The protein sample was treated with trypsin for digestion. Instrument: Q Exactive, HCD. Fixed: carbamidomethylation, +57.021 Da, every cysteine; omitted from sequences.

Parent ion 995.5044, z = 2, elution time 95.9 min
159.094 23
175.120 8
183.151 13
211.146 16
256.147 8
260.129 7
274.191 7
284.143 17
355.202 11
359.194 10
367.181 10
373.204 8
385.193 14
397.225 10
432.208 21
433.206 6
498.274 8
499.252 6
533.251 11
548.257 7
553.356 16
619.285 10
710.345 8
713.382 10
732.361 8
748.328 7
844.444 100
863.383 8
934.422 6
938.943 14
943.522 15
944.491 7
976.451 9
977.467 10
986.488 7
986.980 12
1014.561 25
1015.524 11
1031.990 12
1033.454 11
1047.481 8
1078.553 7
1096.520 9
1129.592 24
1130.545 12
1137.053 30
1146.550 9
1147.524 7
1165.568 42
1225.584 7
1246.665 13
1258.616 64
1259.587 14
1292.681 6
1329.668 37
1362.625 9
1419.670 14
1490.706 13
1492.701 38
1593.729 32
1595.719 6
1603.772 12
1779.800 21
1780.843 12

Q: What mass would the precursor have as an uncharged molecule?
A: The calculation (m/z − 1.00728) × 2 returns 1988.994 Da.

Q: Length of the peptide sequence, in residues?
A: It has 17 residues.

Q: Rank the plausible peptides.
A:
  IPWTYAEDAVPTLTPCR - near certain

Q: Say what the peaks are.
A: 175.120 is y1; 432.208 is y3; 533.251 is y4; 844.444 is y7; 943.522 is y8; 1014.561 is y9; 1129.592 is y10; 1258.616 is y11; 1329.668 is y12; 1492.701 is y13; 1593.729 is y14; 938.943 is y16++; 211.146 is b2; 397.225 is b3; 498.274 is b4; 732.361 is b6; 976.451 is b8; 1047.481 is b9; 1146.550 is b10; 499.252 is y9-NH3++; 1225.584 is b11-H2O; 183.151 is a2; 986.488 is parent-H2O++; 986.980 is parent-NH3++; 256.147 is int. PW-CO; 284.143 is int. PW; 548.257 is int. PWTY; 159.094 is imm(W)

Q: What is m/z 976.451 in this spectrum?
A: The peak at m/z 976.451 belongs to b8, i.e. the first 8 residues (IPWTYAED), charge 1+.

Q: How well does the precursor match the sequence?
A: That is an error of +13.9 ppm, since the calculated m/z is 995.4906.